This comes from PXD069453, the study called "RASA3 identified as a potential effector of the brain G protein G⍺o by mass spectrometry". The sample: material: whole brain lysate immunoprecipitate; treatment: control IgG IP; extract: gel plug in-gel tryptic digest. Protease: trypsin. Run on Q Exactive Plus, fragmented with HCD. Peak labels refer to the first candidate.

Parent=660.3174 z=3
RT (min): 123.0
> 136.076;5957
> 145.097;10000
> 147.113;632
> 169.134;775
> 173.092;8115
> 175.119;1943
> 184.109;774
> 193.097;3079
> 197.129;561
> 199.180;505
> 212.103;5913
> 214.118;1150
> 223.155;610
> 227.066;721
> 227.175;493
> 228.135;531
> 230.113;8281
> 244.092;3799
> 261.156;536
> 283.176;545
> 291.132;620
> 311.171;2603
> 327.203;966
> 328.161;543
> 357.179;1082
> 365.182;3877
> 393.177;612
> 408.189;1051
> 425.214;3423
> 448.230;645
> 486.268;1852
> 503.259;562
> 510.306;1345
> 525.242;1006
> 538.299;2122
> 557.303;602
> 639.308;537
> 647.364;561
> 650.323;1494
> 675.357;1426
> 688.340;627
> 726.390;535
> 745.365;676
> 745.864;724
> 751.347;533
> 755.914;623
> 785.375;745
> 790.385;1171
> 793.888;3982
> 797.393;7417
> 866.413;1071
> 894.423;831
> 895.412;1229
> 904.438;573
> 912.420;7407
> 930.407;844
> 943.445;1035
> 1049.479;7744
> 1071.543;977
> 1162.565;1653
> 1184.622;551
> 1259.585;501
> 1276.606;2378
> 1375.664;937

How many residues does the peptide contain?
Residues: 17.

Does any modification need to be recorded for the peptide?
Yep: deamidation on N11.

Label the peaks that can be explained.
{"136.076": "immonium Y", "145.097": "a2", "173.092": "b2", "175.119": "y1", "212.103": "b3-H2O", "214.118": "internal NV", "228.135": "internal NI", "230.113": "b3", "311.171": "internal PNV", "327.203": "internal VNI", "328.161": "internal NVN", "365.182": "a4", "393.177": "b4", "425.214": "internal PNVN", "448.230": "y3", "525.242": "y8++", "538.299": "internal PNVNI", "650.323": "y5", "675.357": "internal PNVNIH", "688.340": "y11++", "745.365": "y12++", "745.864": "y12++ M+1", "785.375": "y13-NH3++", "793.888": "y13++", "797.393": "y6", "866.413": "y14-H2O++", "912.420": "y7", "1049.479": "y8", "1162.565": "y9", "1259.585": "y10-NH3", "1276.606": "y10", "1375.664": "y11"}

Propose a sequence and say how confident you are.
- TAGYPNVNIHN(deam)FTTSWR (firm, 99%)

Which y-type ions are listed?
y1, y3, y5, y6, y7, y8, y9, y10, y11, y12 and y13.

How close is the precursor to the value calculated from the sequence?
The calculated value is m/z 660.3184, and the resulting error is -1.5 ppm.

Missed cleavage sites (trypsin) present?
No missed sites.

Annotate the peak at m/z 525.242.
The peak at m/z 525.242 comes from y8++, that is, the last 8 residues (HNFTTSWR), charge 2+.